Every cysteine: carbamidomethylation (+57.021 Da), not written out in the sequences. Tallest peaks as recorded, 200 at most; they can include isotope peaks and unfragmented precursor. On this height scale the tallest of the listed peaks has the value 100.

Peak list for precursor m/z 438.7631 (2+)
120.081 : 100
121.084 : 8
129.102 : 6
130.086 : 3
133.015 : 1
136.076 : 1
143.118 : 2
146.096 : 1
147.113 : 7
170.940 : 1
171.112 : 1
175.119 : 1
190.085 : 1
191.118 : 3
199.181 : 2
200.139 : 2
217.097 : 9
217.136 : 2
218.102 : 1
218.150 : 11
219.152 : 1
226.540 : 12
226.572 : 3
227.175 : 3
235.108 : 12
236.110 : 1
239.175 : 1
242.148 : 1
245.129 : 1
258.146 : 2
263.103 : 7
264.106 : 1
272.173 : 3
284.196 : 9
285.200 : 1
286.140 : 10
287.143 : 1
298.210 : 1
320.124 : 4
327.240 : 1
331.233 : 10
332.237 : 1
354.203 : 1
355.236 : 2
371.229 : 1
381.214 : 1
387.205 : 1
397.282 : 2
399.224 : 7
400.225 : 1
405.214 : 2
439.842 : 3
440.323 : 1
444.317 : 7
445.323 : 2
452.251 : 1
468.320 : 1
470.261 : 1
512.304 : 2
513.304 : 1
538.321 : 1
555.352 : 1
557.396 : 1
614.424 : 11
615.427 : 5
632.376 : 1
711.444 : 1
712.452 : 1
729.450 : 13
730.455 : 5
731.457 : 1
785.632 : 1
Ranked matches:
1) FDGIILAK | almost certain
Modifications: none
Elemental formula: C42H69N9O11
Mass error: -0.0 ppm
Matched intensity: 81%
Cleavages seen: 7 of 7
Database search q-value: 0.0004
Precursor neutral mass: 875.512 Da
Order taken from the database: none
What each peak is:
y1 147.113
y2 218.150
y3 331.233
y4 444.317
y6 614.424
y7 729.450
b2 263.103
b3 320.124
y1-H2O 129.102
y1-NH3 130.086
y2-H2O 200.139
y7-H2O 711.444
a2 235.108
internal-GI-CO 143.118
internal-GI 171.112
internal-II-CO 199.181
internal-II 227.175
internal-GII 284.196
internal-DGI 286.140
internal-ILA 298.210
internal-GIIL 397.282
internal-DGII 399.224
Imm-F 120.081
Imm-F iso1 121.084
y2 iso1 219.152
a2 iso1 236.110
b2 iso1 264.106
internal-GII iso1 285.200
internal-DGI iso1 287.143
y3 iso1 332.237
internal-DGII iso1 400.225
y4 iso1 445.323
y6 iso1 615.427
y7-H2O iso1 712.452
y7 iso1 730.455
y7 iso2 731.457

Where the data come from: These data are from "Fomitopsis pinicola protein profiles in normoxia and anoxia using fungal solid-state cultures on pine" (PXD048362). Sample species: Fomitopsis pinicola. Proteolysis: trypsin. Acquisition was done on Orbitrap Exploris 480.